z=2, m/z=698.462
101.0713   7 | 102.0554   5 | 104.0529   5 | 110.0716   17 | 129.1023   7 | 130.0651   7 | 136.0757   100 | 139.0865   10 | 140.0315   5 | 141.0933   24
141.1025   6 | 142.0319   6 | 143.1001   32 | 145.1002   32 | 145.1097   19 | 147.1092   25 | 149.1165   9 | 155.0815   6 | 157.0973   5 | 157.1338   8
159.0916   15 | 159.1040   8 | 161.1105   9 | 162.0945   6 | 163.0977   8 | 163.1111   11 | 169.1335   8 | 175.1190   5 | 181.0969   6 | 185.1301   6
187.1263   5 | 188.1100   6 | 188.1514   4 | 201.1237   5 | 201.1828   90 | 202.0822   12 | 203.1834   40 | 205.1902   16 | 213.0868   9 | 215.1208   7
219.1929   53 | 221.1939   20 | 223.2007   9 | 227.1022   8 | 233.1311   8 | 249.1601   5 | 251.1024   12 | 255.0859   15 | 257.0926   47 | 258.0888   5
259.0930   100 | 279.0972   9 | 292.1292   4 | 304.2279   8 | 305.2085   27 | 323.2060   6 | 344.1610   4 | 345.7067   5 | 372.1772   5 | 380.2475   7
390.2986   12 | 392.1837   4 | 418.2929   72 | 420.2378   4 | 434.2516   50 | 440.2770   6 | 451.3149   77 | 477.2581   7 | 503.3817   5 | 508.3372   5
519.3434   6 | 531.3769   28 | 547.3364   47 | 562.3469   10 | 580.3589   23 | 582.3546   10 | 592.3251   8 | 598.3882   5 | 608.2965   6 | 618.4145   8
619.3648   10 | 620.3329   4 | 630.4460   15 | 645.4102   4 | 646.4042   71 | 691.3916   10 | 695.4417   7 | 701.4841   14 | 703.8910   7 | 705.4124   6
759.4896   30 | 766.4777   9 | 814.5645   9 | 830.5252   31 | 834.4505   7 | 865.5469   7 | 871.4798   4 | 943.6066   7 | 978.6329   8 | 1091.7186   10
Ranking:
#1 (+304.21)-LIVALMK(+304.21)	confident
PTMs: an iTRAQ 8-plex tag on the N-terminus and an iTRAQ 8-plex tag on K7
Molecular formula: C51[13C]14H118N14[15N]2O14S
Theoretical neutral mass: 1394.9145 Da
Intensity explained: 19%
Bond coverage: 6 of 6
Precursor neutral mass: 1394.909 Da
Stretches of unproven order: none
Labelled peaks: 104.0529 (M immonium), 305.2085 (tag ion), 390.2986 (a1), 418.2929 (b1), 451.3149 (y1), 503.3817 (a2), 531.3769 (b2), 582.3546 (y2), 630.4460 (b3), 695.4417 (y3), 701.4841 (b4), 766.4777 (y4), 814.5645 (b5), 865.5469 (y5), 978.6329 (y6)

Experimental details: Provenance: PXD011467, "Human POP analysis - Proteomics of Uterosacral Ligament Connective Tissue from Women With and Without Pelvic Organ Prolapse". The sample derives from Homo sapiens. Recorded for this sample: material: uterosacral ligament connective tissue. The digesting enzyme was trypsin. Instrument | Q Exactive.